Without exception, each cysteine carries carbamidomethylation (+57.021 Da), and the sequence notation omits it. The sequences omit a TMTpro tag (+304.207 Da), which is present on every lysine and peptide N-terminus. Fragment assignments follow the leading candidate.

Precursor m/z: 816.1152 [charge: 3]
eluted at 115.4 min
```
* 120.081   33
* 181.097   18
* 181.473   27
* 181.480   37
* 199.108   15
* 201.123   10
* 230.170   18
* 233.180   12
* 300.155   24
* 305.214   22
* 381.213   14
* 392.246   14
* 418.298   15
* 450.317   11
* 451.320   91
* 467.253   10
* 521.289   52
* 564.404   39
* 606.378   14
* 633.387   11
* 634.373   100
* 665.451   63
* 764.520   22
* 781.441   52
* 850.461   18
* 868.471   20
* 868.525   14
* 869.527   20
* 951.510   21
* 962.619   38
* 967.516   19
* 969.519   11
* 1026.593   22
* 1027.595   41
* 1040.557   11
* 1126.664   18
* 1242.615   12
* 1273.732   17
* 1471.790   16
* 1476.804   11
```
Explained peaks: 451.320 y1+ +K | 564.404 y2+ +I | 665.451 y3+ +T | 764.520 y4+ +V | 962.619 y6+ +PT | 392.246 b1+ +S | 521.289 b2+ +Q(deam) | 634.373 b3+ +I | 781.441 b4+ +F | 868.471 b5+ +S | 969.519 b6+ +T | 1040.557 b7+ +A | 1242.615 b9+ +SD | 850.461 b5-H2O+ | 951.510 b6-H2O+ | 606.378 a3+ | 181.097 int PT-H2O | 199.108 int PT | 201.123 int TV | 120.081 imm(F) | 305.214 cleaved tag
First choice: SQ(deam)IFSTASDNQPTVTIK
Conf.: 99%
Mods: deamidation on Q2
Calculated monoisotopic mass: 2445.3248 Da
Matched intensity: 66%
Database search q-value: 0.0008
Precursor neutral mass: 2445.324 Da
Order not fixed by the main ion series: S8-D9, N10-Q11, P12-T13

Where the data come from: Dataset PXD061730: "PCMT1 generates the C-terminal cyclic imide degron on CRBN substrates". Organisms in this study: Homo sapiens and Mus musculus. Proteins were proteolysed with trypsin. MS instrument: Orbitrap Eclipse | fragmentation: HCD.